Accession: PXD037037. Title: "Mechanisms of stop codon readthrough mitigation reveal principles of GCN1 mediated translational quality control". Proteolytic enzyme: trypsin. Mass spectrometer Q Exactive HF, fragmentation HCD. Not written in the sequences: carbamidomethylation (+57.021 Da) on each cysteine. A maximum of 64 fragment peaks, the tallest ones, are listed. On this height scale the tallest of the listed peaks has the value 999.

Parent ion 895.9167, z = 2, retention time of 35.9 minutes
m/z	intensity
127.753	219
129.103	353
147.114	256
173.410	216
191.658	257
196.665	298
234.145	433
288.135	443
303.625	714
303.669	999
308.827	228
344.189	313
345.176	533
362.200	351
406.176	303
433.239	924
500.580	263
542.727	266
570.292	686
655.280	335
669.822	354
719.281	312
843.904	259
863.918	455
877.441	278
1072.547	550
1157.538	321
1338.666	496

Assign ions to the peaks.
147.114 y1 +K | 234.145 y2 +S | 362.200 y3 +Q | 433.239 y4 +A | 570.292 y5 +H | 1072.547 y9 | 1338.666 y11 +HE | 669.822 y11 2+ | 719.281 b6 | 129.103 y1-H2O | 344.189 y3-H2O | 345.176 y3-NH3 | 288.135 b3-H2O | 655.280 b6-CH4SO | 1157.538 b10-CH4SO | 863.918 precursor-CH4SO 2+

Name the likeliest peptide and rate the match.
FSAM(ox)HEFQNLHAQSK - near certain, 99%